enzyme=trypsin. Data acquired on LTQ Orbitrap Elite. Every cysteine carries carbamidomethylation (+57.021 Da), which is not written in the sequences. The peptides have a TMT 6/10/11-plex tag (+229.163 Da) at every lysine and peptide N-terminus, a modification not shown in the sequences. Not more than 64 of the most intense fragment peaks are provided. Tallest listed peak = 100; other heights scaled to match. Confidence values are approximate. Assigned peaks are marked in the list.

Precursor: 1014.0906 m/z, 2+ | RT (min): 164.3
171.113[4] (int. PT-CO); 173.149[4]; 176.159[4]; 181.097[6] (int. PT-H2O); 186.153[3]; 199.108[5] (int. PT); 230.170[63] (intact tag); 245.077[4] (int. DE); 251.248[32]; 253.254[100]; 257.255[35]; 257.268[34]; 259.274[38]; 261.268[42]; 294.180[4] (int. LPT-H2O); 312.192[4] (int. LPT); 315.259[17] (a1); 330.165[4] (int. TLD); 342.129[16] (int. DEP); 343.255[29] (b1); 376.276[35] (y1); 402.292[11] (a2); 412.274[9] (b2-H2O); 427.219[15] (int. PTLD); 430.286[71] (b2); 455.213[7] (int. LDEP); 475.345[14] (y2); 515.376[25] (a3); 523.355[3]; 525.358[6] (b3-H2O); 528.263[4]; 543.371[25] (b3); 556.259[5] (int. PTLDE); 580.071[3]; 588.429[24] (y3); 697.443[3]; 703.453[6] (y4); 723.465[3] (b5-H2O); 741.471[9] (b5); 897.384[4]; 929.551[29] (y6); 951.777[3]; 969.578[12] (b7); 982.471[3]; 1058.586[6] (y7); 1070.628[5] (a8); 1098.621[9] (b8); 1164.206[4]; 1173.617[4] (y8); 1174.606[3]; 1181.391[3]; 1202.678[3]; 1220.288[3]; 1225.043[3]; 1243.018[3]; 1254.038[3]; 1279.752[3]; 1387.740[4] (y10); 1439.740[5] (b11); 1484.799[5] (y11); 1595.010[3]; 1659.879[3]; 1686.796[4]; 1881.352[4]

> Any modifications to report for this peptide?
None to report.

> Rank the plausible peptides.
{"LSLPTLDEPEDLVK": "very strong, 99%"}

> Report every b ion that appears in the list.
b1, b2, b3, b5, b7, b8 and b11.

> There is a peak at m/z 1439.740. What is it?
m/z 1439.740 is due to b11, that is, the first 11 residues (LSLPTLDEPED), charge 1+.